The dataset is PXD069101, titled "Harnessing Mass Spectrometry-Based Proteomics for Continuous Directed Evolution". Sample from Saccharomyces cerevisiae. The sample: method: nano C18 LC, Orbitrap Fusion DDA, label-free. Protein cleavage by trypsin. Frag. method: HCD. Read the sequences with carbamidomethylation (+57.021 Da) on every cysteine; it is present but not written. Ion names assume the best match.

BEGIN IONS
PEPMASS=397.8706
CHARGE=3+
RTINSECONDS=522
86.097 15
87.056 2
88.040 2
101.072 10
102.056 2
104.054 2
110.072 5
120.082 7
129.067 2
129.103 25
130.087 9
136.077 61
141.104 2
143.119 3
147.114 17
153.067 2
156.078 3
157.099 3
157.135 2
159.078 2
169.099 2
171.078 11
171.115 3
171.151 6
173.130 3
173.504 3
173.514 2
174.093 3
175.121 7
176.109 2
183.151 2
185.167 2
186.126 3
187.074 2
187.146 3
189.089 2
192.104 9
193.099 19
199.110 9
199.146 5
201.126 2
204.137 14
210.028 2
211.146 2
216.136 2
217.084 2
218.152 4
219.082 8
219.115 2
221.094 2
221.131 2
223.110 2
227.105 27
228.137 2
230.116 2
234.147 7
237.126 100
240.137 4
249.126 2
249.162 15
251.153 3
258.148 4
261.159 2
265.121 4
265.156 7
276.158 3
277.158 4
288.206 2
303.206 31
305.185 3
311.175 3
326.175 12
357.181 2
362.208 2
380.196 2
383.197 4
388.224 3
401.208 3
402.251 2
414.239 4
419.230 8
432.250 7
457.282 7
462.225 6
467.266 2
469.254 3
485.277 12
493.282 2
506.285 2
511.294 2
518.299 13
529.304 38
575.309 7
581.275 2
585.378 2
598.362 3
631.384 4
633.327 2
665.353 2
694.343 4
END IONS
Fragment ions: 147.114 -> y1; 218.152 -> y2; 457.282 -> y5; 585.378 -> y6; 129.103 -> y1-H2O; 130.087 -> y1-NH3; 201.126 -> y2-NH3; 88.040 -> a1; 219.082 -> a2; 104.054 -> imm. M
ID: DMAGTMKPAAAK (probable)
Error: +9.4 ppm; Share of listed intensity explained: 11%; Backbone bonds with an ion: 4 of 11; Precursor neutral mass: 1190.590 Da; Order taken from the database: D1-M6, P8-A10